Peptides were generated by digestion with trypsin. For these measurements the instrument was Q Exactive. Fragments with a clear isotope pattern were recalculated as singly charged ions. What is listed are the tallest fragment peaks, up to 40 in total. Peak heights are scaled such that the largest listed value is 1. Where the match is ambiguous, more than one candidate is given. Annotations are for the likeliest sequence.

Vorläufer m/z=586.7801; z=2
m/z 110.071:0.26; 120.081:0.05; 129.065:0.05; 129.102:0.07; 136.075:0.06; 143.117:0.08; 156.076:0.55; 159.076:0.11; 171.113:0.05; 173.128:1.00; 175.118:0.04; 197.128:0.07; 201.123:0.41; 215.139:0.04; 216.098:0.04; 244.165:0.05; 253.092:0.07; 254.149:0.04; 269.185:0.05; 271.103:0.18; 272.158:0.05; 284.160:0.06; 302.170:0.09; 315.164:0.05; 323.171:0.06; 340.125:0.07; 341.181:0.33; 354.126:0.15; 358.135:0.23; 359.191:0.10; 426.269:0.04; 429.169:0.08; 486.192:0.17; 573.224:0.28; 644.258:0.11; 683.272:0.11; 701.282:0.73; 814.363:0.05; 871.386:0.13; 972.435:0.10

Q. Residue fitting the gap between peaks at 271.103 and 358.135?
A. The spacing comes out at 87.032. That corresponds to serine (S), residue mass 87.032.

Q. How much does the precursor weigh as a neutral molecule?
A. (m/z − 1.00728) × 2 = 1171.546 Da.

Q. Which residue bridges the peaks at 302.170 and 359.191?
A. The gap is 57.021, which matches glycine (G), residue mass 57.021.

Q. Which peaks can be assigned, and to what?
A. 156.076: y1 +H | 271.103: y2 +D | 358.135: y3 +S | 429.169: y4 +A | 486.192: y5 +G | 573.224: y6 +S | 644.258: y7 +A | 701.282: y8 +G | 814.363: y9 +I | 871.386: y10 +G | 972.435: y11 +T | 201.123: b2 +SL | 302.170: b3 +T | 359.191: b4 +G | 253.092: y2-H2O | 340.125: y3-H2O | 683.272: y8-H2O | 284.160: b3-H2O | 341.181: b4-H2O | 173.128: a2 | 129.065: GA internal | 143.117: GI-CO internal | 159.076: TG internal | 171.113: GI internal | 197.128: LT-H2O internal | 215.139: LT internal | 216.098: GAS internal | 254.149: LTG-H2O internal | 272.158: LTG internal | 110.071: immonium H

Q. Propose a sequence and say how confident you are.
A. SLTGIGASGASDH
Conf.: firm

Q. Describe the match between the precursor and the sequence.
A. Error in ppm: -1.1 (calculated m/z 586.7807).

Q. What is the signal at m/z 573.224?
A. Identity of m/z 573.224: y6 - the last 6 residues (SGASDH), charge 1+.

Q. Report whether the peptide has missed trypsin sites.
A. Zero missed sites.